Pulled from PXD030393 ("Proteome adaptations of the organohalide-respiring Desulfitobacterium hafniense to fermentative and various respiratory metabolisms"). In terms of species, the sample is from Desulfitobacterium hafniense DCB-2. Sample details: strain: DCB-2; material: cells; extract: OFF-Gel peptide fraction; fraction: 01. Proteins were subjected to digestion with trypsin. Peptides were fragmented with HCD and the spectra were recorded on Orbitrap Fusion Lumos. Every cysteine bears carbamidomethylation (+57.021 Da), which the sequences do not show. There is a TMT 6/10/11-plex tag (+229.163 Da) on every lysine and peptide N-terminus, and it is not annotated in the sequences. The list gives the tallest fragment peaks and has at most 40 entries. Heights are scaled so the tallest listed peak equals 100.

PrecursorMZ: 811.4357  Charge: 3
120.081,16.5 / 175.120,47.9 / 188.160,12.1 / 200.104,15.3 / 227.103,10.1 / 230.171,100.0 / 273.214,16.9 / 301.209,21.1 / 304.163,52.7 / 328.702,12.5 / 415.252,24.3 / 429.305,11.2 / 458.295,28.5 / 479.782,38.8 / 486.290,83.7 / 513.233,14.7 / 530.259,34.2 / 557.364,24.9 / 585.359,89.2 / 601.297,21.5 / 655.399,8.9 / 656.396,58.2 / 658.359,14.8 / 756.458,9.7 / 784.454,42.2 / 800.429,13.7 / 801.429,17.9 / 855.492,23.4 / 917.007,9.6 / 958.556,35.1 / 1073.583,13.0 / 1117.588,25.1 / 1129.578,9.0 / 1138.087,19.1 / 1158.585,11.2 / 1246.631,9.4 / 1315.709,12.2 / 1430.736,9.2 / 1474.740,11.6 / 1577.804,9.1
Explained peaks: 175.12: y1+ +R, 304.16: y2+ +E, 530.26: y4+ +PE, 601.30: y5+ +A, 958.56: y6+ +K, 479.78: y6++, 1073.58: y7+ +D, 1315.71: y9+ +Q[Deamidated]I, 658.36: y9++, 1430.74: y10+ +D, 1577.80: y11+ +F, 301.21: b1+ +A, 415.25: b3+ +GG, 486.29: b4+ +A, 585.36: b5+ +V, 656.40: b6+ +A, 784.45: b7+ +Q, 855.49: b8+ +A, 1117.59: b10+ +FD, 1246.63: b11+ +Q[Deamidated], 1474.74: b13+ +ID, 513.23: y4-NH3+, 273.21: a1+, 458.30: a4+, 557.36: a5+, 756.46: a7+, 200.10: AQ internal, 227.10: PE internal, 429.31: KA internal, 655.40: KAPE internal, 120.08: Imm-F, 230.17: whole tag
Top candidate: AGGAVAQAFDQ[Deamidated]IDKAPEER
Est. probability: 0.99
Alternatives: none close
Monoisotopic mass: 2431.2749 Da
Precursor mass error: +4.3 ppm
Explained intensity: 90%
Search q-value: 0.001
Protein match: Elongation factor Tu (tuf, B8G1W4)
Residues: 39-57
Protein's organism: Desulfitobacterium hafniense
Precursor neutral mass: 2431.285 Da